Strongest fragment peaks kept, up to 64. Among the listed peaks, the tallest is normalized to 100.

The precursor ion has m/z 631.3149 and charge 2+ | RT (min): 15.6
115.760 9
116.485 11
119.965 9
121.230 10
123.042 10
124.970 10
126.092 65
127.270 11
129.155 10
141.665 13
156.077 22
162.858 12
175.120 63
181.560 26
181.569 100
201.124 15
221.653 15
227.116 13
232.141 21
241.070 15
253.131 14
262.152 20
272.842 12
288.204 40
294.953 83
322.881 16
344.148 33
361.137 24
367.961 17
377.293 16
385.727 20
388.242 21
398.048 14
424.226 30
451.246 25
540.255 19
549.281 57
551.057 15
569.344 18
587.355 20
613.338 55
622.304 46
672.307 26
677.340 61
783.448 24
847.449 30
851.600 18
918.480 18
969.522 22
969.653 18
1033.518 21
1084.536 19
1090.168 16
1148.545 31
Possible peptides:
1) IDDAK[Acetyl]QK[Acetyl]M[Oxidation]GR (fairly high)
Chemical formula: C51H88N16O19S; Calculated mass: 1260.6132 Da; Explained intensity: 39%; Backbone bonds with an ion: 8 of 9; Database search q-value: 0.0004; Protein match: V-type proton ATPase subunit D (VMA8, P32610); Residues: 50-59; Organism: Saccharomyces cerevisiae; Residues the ladder does not order: K7-M8
Peak annotations: imm. K(ac)-NH3 126.092; y1 175.120; a2 201.124; y2 232.141; b3 344.148; y6++ 424.226; y4 549.281; precursor-H2O++ 622.304; y5 677.340; y6-CH4SO 783.448; y6 847.449; y7 918.480; y8 1033.518; y9-CH4SO 1084.536; y9 1148.545

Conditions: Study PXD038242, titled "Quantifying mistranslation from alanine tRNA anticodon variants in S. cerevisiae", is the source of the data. Origin (species): Saccharomyces cerevisiae. Sample details: material: cells; medium: medium lacking leucine and uracil. Proteolytic enzyme: trypsin. Fragmentation by HCD; spectra measured on Orbitrap Eclipse.